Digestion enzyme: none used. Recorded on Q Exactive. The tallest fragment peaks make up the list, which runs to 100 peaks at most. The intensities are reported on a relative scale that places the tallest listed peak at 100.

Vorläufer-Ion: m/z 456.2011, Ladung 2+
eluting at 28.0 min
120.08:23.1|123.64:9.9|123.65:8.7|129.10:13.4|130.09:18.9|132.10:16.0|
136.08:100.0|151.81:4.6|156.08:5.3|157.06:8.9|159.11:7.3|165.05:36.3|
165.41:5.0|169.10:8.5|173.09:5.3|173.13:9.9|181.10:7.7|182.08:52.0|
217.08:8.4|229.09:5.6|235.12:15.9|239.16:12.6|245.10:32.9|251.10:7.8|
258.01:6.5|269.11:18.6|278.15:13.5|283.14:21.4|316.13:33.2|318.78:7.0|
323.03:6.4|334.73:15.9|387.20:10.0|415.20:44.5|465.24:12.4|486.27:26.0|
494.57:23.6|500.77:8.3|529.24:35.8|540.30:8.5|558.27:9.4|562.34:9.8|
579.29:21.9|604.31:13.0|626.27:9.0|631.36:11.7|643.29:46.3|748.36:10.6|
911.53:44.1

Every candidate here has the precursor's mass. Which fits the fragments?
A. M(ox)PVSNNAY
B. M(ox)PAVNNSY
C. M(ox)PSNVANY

Choice B (M(ox)PAVNNSY). b and y ion matches: 2 for A, 7 for B and 2 for C.

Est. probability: 0.98
Assignments:
- immonium Y, 136.08
- y1, 182.08
- b6, 643.29
- b4, 415.20
- b5, 529.24
- b3, 316.13
- b2, 245.10
- b6-CH4SO, 579.29
- y2, 269.11
- b5-CH4SO, 465.24
- a4, 387.20
- b6-NH3, 626.27
- internal PA, 169.10
- y2-H2O, 251.10
- b2-CH4SO, 181.10
- internal NN, 229.09